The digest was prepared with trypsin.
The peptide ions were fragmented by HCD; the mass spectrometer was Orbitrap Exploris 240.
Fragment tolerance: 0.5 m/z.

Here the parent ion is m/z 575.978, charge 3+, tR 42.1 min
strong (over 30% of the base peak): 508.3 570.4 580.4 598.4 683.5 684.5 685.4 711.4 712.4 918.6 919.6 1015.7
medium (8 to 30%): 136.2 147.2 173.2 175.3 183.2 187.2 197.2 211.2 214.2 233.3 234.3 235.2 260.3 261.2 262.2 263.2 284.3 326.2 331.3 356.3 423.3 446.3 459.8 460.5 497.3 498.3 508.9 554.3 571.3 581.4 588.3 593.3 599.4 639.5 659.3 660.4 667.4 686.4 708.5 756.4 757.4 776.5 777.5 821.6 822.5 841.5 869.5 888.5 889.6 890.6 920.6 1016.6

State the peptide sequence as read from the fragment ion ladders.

From precursor m/z 575.978 and charge 3+, the neutral mass comes to 1724.912 Da.

From a start of water plus a proton (19.018), the y ions read from the C-terminal end:
y1 147.2: +128.2 = K/Q
y2 260.3: +113.1 = L/I
y3 331.3: +71.0 = A
y4 446.3: +115.0 = D
y5 593.3: +147.0 = F
y6 708.5: +115.2 = D
y7 821.6: +113.1 = L/I
y8 918.6: +97.0 = P
y9 1015.7: +97.1 = P
Whole peptide (MH+) minus the last y ion: 710.2 = residues not identified by this step

b series, reading in from the N-terminus, initial value a proton (1.007):
b2 214.2: +213.2 = tentatively G + R, or N + V, order unknown
b(n) 497.3: +283.1 = tentatively P + W, order unknown
b(n) 598.4: +101.1 = T
b(n) 711.4: +113.0 = L/I

Result: {213.2}{283.1}TLPPLDFDAL(K/Q), incomplete where a mass is shown. L stands for leucine or isoleucine, which have the same mass.

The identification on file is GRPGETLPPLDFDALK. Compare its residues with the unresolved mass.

GR weighs 213.123, for the gap of 213.2.
PGE weighs 283.117, for the gap of 283.1.
Whole peptide: calculated 1724.910 Da, measured 1724.912.

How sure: confident
Ion assignments: 147.2 [y1], 197.2 [b2-NH3], 214.2 [b2], 260.3 [y2], 331.3 [y3], 356.3 [b7++], 446.3 [y4], 459.8 [y8++], 497.3 [b5], 498.3 [b5 M+1], 508.3 [y9++], 570.4 [prec-H2O+++], 580.4 [b6-H2O], 593.3 [y5], 598.4 [b6], 599.4 [b6 M+1], 683.5 [a7], 708.5 [y6], 711.4 [b7], 712.4 [b7 M+1], 821.6 [y7], 822.5 [y7 M+1], 918.6 [y8], 919.6 [y8 M+1], 1015.7 [y9], 1016.6 [y9 M+1]